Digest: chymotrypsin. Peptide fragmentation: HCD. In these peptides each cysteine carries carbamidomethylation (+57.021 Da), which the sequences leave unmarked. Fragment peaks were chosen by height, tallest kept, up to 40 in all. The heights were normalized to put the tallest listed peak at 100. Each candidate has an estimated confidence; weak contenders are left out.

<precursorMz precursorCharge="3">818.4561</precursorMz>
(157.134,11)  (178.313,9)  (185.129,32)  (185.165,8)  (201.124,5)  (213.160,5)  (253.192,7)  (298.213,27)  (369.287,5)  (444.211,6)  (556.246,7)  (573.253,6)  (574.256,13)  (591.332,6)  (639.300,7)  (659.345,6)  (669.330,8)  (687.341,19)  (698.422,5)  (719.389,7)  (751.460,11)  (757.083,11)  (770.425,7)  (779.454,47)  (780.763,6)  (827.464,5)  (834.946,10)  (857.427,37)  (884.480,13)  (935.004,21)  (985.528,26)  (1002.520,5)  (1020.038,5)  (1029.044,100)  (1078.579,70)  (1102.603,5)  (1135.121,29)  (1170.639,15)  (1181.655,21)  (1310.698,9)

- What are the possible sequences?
  IAIVSTTVETKEPEKEIRPALE
Match probability: 99%
Not ruled out: none in contention

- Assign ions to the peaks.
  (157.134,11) [a2]  (178.313,9) [unknown]  (185.129,32) [b2]  (185.165,8) [internal IV-CO]  (201.124,5) [internal TV]  (213.160,5) [internal IV]  (253.192,7) [unknown]  (298.213,27) [b3]  (369.287,5) [unknown]  (444.211,6) [unknown]  (556.246,7) [unknown]  (573.253,6) [unknown]  (574.256,13) [unknown]  (591.332,6) [y10(2+)]  (639.300,7) [unknown]  (659.345,6) [unknown]  (669.330,8) [unknown]  (687.341,19) [unknown]  (698.422,5) [y6]  (719.389,7) [y19(3+)]  (751.460,11) [unknown]  (757.083,11) [y20(3+)]  (770.425,7) [y13(2+)]  (779.454,47) [unknown]  (780.763,6) [y21(3+)]  (827.464,5) [y7]  (834.946,10) [y14(2+)]  (857.427,37) [unknown]  (884.480,13) [y15(2+)]  (935.004,21) [unknown]  (985.528,26) [y17(2+)]  (1002.520,5) [unknown]  (1020.038,5) [y18-H2O(2+)]  (1029.044,100) [y18(2+)]  (1078.579,70) [y19(2+)]  (1102.603,5) [unknown]  (1135.121,29) [y20(2+)]  (1170.639,15) [y21(2+)]  (1181.655,21) [y10]  (1310.698,9) [y11]